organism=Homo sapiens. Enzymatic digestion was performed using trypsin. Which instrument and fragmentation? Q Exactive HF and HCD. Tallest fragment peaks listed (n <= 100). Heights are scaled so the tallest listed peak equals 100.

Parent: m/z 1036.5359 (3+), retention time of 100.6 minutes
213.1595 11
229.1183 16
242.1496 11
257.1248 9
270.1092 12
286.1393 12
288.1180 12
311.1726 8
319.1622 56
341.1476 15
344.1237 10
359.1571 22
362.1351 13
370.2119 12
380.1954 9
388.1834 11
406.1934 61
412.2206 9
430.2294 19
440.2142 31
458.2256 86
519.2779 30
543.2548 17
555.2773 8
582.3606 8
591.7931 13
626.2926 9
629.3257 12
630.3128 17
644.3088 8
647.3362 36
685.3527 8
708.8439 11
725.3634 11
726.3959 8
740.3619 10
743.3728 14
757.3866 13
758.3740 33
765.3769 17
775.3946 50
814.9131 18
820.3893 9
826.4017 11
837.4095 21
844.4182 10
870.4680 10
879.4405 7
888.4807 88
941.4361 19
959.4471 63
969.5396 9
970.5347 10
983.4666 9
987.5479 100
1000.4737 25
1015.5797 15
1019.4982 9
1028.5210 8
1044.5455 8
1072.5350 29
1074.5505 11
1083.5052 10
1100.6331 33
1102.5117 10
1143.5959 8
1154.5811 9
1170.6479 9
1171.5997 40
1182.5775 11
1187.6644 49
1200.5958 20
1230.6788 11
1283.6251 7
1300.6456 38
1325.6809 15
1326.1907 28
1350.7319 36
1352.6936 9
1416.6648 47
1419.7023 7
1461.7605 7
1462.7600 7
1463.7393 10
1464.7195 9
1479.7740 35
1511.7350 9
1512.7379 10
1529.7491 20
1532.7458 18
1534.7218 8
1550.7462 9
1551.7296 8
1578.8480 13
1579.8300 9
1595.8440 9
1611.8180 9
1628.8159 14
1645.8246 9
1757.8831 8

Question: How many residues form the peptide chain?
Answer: Its length is 29 residues.

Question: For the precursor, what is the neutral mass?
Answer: M = (m/z − 1.00728) × 3 = 3106.586 Da.

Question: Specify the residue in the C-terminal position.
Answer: K = lysine.

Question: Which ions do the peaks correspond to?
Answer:
- 319.1622: y3
- 406.1934: y4
- 519.2779: y5
- 647.3362: y6
- 775.3946: y7
- 888.4807: y8
- 987.5479: y9
- 1100.6331: y10
- 1187.6644: y11
- 1350.7319: y12
- 1479.7740: y13
- 1578.8480: y14
- 1325.6809: y24(2+)
- 286.1393: b3
- 458.2256: b5
- 555.2773: b6
- 837.4095: b9
- 1000.4737: b10
- 1200.5958: b12
- 1416.6648: b14
- 1529.7491: b15
- 1628.8159: b16
- 388.1834: y4-18
- 629.3257: y6-18
- 630.3128: y6-17
- 757.3866: y7-18
- 758.3740: y7-17
- 870.4680: y8-18
- 969.5396: y9-18
- 1170.6479: y11-17
- 1461.7605: y13-18
- 1352.6936: y25-17(2+)
- 440.2142: b5-18
- 820.3893: b9-17
- 1083.5052: b11-18
- 1182.5775: b12-18
- 1283.6251: b13-18
- 1511.7350: b15-18
- 430.2294: a5
- 213.1595: internal LV
- 229.1183: internal DL
- 242.1496: internal IQ
- 257.1248: internal QQ
- 270.1092: internal GET-18
- 288.1180: internal GET
- 359.1571: internal GETA
- 370.2119: internal IQQ
- 380.1954: internal APPN
- 543.2548: internal PPNAY
- 644.3088: internal PPNAYT
- 970.5347: y9-18 M+1
- 1326.1907: y24(2+) M+1
- 1462.7600: y13-18 M+1
- 1512.7379: b15-18 M+1

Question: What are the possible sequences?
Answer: VGETAPPNAYTVTDLVEYSIVIQQLSN(+0.98)GK (confidence 95%)

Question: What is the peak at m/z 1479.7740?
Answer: m/z 1479.7740: y13, the last 13 residues (EYSIVIQQLSNGK), charge 1+.

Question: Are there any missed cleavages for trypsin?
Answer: The peptide contains none.

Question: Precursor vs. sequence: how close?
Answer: +4.8 ppm, based on a calculated m/z of 1036.5310.